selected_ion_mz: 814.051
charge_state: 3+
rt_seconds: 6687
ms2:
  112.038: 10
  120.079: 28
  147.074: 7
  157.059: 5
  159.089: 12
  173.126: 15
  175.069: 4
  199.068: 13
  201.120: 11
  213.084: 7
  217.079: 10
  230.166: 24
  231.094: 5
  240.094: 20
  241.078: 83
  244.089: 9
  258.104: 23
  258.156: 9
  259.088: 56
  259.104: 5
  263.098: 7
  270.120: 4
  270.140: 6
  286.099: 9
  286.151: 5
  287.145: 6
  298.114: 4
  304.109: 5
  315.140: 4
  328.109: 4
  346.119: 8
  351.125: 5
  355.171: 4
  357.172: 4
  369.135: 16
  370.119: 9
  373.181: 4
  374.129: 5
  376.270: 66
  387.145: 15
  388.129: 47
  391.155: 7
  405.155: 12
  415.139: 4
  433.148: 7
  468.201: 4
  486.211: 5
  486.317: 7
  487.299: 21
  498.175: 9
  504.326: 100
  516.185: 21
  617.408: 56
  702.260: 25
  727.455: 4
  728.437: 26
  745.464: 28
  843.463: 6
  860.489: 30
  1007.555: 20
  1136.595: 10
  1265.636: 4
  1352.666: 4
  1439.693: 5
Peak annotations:
y1 376.270
y2 504.326
y3 617.408
y4 745.464
y5 860.489
y6 1007.555
y7 1136.595
y8 1265.636
y9 1352.666
y10 1439.693
b2 259.088
b3 388.129
b4 516.185
b5 702.260
y2-H2O 486.317
y2-NH3 487.299
y4-H2O 727.455
y4-NH3 728.437
y5-NH3 843.463
b2-H2O 241.078
b3-H2O 370.119
b4-H2O 498.175
a2 231.094
internal SS-CO 147.074
internal SS-H2O 157.059
internal SL-CO 173.126
internal SS 175.069
internal SE-H2O 199.068
internal SL 201.120
internal SE 217.079
internal EQ-H2O 240.094
internal DQ 244.089
internal EQ 258.104
internal WV-CO 258.156
internal FD 263.098
internal SSE-H2O 286.099
internal WV 286.151
internal QW-CO 287.145
internal SSE 304.109
internal QW 315.140
internal SEE-H2O 328.109
internal SEE 346.119
internal WVS-H2O 355.171
internal DQL 357.172
internal EEQ-H2O 369.135
internal WVS 373.181
internal EEQ 387.145
internal FDQ 391.155
internal SSEE 433.148
imm. F 120.079
imm. W 159.089
whole tag 230.166
Putative peptide: [+42.0106]-SEEQWVSLSSEEFDQLQK[+229.1629] (confidence 99%)
Mods: acetylation on the N-terminus and a TMT 6/10/11-plex tag on K18
Theoretical neutral mass: 2439.1645 Da
Explained intensity: 93%
Bond coverage: 14 of 17
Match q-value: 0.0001
Source protein: Diacylglycerol kinase gamma (Dgkg, Q91WG7)
Observed mass: 2439.131 Da
Residues the ladder does not order: S1-E2, V6-L8

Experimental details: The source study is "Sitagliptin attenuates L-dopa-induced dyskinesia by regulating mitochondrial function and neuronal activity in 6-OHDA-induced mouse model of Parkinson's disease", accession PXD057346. Species: Mus musculus. Sample details: run type: fraction series; material: striatum; mixed conditions: vehicle + L-dopa and sitagliptin + L-dopa; fraction: fraction 01. Digestion of the proteins employed trypsin. The measurements used Orbitrap Exploris 240 as the mass spectrometer and HCD for fragmentation.